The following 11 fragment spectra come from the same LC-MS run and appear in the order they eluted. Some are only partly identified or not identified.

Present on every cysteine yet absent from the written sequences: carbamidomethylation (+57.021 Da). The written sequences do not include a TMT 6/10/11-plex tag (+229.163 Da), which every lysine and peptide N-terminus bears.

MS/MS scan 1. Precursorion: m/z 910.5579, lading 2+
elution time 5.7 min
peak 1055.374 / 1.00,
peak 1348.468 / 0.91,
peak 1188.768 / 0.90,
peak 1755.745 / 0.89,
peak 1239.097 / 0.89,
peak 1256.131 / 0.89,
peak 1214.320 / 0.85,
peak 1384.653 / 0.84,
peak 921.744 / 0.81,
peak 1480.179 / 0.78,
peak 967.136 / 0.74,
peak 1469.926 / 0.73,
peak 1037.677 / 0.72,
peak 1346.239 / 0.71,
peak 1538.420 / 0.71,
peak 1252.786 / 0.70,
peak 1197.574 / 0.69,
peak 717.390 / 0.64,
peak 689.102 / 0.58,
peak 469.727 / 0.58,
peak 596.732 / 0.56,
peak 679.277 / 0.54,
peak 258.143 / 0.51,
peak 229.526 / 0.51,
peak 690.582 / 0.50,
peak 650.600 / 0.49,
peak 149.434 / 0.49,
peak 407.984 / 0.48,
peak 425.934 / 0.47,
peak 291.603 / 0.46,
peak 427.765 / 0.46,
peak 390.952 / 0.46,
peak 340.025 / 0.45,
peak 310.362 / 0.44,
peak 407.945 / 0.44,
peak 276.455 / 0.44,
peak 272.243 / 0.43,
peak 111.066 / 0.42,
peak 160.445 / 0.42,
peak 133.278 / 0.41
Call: not identified

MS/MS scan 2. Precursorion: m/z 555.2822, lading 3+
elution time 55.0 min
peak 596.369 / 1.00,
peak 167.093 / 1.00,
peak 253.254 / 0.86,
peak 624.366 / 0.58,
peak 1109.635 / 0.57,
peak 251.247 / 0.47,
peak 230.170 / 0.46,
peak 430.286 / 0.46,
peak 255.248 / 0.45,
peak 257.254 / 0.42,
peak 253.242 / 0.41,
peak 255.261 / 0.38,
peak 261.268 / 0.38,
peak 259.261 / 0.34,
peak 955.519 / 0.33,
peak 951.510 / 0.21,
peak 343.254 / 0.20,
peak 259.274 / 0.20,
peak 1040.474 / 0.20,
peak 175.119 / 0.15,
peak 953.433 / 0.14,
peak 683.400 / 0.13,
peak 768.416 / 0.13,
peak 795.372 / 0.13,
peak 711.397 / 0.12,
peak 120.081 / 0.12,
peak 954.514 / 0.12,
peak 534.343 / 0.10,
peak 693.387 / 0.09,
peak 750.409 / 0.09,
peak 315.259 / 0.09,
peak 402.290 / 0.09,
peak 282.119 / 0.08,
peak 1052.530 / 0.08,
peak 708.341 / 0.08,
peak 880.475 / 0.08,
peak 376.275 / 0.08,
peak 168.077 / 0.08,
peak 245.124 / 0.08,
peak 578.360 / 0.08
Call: no peptide assigned

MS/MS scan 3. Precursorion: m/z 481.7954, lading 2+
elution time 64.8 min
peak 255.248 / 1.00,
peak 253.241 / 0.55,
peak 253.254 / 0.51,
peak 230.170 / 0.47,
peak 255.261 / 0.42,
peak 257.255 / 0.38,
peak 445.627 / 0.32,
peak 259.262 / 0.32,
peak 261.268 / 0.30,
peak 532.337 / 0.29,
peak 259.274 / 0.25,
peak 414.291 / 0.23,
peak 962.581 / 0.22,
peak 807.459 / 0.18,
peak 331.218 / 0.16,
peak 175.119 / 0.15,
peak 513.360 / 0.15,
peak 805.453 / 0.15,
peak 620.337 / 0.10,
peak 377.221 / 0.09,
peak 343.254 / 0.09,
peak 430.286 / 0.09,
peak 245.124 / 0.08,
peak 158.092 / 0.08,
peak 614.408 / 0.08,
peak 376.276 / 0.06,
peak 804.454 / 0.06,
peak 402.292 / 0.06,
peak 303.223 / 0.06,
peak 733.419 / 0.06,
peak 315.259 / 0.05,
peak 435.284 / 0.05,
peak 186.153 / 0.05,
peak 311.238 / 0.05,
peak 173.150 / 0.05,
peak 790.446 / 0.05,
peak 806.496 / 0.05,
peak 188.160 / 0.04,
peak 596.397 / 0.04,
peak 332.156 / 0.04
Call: LAVTSSR
Confidence: 75%
Other possibilities: none
Fragment assignments: 158.092 y1-NH3 | 175.119 y1 | 230.170 whole tag | 245.124 y2-NH3 | 315.259 a1 | 332.156 y3-NH3 | 343.254 b1 | 414.291 b2 | 513.360 b3 | 596.397 b4-H2O | 614.408 b4 | 620.337 y6 | 962.581 parent

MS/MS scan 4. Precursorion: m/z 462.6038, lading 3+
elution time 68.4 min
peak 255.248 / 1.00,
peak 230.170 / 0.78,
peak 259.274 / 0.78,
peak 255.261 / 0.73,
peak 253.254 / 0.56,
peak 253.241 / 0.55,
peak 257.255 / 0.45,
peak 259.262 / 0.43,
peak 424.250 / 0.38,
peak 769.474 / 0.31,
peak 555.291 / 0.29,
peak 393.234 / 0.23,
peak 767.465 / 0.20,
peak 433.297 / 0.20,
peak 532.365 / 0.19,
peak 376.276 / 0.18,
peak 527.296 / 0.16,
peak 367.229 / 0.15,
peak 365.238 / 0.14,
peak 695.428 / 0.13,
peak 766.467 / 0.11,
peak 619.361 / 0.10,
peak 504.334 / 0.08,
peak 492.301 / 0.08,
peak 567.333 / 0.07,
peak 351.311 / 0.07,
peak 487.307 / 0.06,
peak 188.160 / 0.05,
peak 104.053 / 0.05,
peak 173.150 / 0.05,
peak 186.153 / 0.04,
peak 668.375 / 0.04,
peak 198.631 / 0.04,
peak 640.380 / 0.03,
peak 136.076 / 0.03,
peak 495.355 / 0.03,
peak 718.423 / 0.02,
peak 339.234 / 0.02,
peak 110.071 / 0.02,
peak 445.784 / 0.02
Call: HGMIVDQK
Confidence: 95%
Other possibilities: none
Modifications: only the fixed ones | Molecular formula: C55[13C]8H106N14[15N]2O16S | Explained intensity: 27% | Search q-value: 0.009
Fragment assignments: 104.053 immonium M | 110.071 immonium H | 230.170 whole tag | 339.234 a1 | 367.229 b1 | 376.276 y1 | 424.250 b2 | 487.307 y2-NH3 | 504.334 y2 | 527.296 a3 | 555.291 b3 | 619.361 y3 | 640.380 a4 | 668.375 b4 | 718.423 y4

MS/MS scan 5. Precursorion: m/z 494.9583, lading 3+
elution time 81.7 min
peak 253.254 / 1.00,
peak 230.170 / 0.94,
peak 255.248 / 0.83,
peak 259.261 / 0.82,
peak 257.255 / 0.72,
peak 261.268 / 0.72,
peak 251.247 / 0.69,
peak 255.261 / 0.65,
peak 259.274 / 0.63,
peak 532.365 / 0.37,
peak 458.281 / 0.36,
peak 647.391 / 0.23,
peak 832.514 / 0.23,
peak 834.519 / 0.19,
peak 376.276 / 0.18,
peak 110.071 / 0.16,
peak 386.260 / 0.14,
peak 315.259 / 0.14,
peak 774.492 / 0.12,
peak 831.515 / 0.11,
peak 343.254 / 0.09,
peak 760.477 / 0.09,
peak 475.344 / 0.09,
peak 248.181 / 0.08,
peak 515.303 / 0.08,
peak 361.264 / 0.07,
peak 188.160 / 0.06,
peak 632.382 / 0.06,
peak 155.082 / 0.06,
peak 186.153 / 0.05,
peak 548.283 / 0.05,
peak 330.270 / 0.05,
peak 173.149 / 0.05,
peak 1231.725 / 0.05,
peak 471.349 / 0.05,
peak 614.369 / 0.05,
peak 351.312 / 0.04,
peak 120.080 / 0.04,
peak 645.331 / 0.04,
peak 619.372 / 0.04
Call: unidentified

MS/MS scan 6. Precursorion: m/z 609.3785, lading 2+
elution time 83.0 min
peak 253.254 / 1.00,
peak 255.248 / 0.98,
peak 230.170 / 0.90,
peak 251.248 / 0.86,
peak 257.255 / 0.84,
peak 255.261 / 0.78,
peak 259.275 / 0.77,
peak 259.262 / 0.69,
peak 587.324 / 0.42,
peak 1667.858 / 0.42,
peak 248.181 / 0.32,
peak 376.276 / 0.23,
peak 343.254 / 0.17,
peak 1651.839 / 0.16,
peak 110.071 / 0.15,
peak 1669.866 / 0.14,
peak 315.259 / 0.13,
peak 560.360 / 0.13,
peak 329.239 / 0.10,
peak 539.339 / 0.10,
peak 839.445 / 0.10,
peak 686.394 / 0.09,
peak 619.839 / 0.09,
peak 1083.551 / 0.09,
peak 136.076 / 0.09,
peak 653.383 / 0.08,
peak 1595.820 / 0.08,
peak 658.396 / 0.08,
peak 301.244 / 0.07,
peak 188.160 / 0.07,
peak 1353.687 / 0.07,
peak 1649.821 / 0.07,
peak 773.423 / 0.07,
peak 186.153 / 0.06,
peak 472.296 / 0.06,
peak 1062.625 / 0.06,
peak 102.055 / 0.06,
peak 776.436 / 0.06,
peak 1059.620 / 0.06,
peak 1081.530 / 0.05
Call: VISEPSK
Confidence: 50%
Other possibilities: none
Fragment assignments: 102.055 immonium E | 230.170 whole tag | 301.244 a1 | 329.239 b1 | 376.276 y1 | 560.360 y3 | 658.396 b4 | 776.436 y5
Probably co-isolated: LEDVSGRGENYK, 3+, precursor 609.00. Ions: 472.296 b2 | 539.339 y2 | 587.324 b3 | 653.383 y3 | 686.394 b4 | 773.423 b5 | 839.445 y5

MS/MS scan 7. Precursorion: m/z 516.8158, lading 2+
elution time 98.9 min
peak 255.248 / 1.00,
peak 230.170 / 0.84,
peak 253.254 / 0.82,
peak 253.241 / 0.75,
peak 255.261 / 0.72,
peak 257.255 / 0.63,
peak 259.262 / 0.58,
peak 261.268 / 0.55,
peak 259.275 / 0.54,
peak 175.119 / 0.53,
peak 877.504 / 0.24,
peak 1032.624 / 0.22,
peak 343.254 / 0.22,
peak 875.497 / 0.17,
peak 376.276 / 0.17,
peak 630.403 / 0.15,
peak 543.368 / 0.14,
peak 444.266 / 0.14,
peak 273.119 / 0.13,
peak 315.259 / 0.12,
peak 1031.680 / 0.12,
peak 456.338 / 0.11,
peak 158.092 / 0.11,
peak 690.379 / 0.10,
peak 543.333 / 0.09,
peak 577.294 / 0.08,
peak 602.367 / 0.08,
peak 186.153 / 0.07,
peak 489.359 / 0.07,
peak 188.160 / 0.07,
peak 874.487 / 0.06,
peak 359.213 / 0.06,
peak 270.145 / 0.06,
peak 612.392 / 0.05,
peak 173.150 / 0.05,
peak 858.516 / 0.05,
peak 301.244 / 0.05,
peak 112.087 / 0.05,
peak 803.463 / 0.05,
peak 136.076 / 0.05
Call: LISSLDR
Confidence: 80%
Other possibilities: none
Fragment assignments: 112.087 immonium R-NH3 | 158.092 y1-NH3 | 175.119 y1 | 230.170 whole tag | 273.119 y2-NH3 | 315.259 a1 | 343.254 b1 | 456.338 b2 | 543.368 b3 | 577.294 y5 | 612.392 b4-H2O | 630.403 b4 | 690.379 y6 | 858.516 b6 | 1032.624 parent

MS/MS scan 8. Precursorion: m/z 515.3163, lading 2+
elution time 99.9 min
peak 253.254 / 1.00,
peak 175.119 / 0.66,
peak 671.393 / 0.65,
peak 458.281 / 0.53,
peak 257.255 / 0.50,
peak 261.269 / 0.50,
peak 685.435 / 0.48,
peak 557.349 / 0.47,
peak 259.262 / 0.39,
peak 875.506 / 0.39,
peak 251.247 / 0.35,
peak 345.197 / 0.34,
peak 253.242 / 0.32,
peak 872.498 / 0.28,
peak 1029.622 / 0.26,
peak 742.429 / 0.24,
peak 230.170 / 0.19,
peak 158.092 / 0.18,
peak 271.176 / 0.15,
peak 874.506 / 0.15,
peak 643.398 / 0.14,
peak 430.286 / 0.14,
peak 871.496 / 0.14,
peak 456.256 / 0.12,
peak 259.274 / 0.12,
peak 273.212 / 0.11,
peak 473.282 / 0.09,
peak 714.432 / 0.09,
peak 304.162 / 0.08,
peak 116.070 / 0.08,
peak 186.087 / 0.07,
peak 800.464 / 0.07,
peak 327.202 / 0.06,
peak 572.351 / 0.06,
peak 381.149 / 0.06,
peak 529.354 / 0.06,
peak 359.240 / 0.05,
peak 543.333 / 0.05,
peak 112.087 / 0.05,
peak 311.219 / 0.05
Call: DLVNALR
Confidence: 95%
Other possibilities: none
Modifications: only the fixed ones | Molecular formula: C42[13C]4H81N12[15N]O13 | Explained intensity: 52% | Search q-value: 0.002
Fragment assignments: 112.087 immonium R-NH3 | 158.092 y1-NH3 | 175.119 y1 | 186.087 int(NA) | 230.170 whole tag | 271.176 y2-NH3 | 327.202 int(LVN) | 345.197 b1 | 359.240 y3 | 430.286 a2 | 456.256 y4-NH3 | 458.281 b2 | 473.282 y4 | 529.354 a3 | 557.349 b3 | 572.351 y5 | 643.398 a4 | 671.393 b4 | 685.435 y6 | 714.432 a5 | 742.429 b5 | 1029.622 parent

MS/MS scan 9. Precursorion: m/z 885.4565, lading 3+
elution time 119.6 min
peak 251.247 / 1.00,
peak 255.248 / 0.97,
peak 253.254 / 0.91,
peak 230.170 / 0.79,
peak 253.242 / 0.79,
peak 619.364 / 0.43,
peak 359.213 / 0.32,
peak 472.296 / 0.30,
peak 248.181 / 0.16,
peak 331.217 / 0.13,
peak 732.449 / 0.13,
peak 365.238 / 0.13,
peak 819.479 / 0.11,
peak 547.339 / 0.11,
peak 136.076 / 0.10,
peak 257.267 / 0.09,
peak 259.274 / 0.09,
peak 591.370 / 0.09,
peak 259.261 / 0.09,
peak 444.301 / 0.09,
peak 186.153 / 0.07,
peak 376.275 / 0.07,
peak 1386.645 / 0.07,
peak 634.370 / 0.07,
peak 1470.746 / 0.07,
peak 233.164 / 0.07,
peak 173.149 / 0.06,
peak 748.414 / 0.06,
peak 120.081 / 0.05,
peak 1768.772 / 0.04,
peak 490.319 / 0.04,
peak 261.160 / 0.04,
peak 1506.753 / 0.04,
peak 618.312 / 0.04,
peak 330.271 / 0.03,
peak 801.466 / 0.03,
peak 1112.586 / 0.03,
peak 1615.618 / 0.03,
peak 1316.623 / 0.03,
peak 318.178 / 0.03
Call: no reliable match

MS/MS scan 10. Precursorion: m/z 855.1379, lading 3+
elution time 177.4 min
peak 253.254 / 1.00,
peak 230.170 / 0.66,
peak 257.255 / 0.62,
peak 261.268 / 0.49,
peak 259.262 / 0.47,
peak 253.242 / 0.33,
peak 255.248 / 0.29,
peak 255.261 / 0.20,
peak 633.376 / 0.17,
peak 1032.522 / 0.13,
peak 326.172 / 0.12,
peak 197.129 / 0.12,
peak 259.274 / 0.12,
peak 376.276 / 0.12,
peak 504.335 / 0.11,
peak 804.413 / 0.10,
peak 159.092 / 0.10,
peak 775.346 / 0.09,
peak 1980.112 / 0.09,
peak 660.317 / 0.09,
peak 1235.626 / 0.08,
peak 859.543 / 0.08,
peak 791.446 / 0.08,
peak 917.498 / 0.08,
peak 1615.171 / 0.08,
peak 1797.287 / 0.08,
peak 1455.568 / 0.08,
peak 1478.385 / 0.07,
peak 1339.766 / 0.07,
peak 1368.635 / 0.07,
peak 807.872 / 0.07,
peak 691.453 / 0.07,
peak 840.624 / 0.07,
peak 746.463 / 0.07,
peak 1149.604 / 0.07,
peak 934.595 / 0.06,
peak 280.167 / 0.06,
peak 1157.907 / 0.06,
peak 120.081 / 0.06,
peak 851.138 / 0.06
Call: WEDDKSAVEWLLEQK
Confidence: 90%
Other possibilities: none
Modifications: only the fixed ones | Molecular formula: C109[13C]12H186N23[15N]3O34 | Explained intensity: 22% | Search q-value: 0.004
Fragment assignments: 159.092 immonium W | 230.170 whole tag | 376.276 y1 | 504.335 y2 | 633.376 y3 | 660.317 b3 | 746.463 y4 | 775.346 b4 | 859.543 y5

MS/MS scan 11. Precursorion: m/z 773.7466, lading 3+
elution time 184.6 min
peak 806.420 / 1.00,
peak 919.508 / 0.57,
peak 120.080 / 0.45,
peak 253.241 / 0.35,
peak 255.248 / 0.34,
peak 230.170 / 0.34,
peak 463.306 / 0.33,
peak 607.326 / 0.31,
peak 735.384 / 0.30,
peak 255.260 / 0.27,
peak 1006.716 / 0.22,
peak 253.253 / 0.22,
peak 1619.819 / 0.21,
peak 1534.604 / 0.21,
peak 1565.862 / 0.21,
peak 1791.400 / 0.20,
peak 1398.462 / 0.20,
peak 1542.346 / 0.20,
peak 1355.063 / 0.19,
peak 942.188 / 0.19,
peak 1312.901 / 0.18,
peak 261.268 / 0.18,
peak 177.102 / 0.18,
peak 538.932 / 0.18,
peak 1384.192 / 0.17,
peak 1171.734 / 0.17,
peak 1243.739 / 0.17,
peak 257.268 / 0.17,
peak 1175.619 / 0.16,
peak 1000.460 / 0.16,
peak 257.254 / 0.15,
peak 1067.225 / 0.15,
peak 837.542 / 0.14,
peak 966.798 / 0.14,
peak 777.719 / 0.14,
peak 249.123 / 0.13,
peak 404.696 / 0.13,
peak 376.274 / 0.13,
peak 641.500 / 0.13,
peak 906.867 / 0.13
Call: ETFQAIFEQGFETVSK
Confidence: 90%
Other possibilities: none
Modifications: only the fixed ones | Molecular formula: C101[13C]8H165N21[15N]2O32 | Explained intensity: 36% | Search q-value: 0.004
Fragment assignments: 120.080 immonium F | 230.170 whole tag | 376.274 y1 | 463.306 y2 | 607.326 b3 | 735.384 b4 | 806.420 b5 | 919.508 b6

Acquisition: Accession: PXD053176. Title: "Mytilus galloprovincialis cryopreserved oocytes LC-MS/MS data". Derived from Mytilus galloprovincialis. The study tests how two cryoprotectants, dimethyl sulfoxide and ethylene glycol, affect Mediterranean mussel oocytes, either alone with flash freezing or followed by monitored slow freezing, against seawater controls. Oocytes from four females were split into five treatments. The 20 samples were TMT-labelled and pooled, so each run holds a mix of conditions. Sample conditions: material: oocytes; multiplexed conditions: seawater control, DMSO 1.5 M, ethylene glycol 1.5 M, each cryoprotectant with flash freezing or monitored slow freezing; fraction: 5. The peptides result from digestion with trypsin. These spectra were measured on LTQ Orbitrap Elite.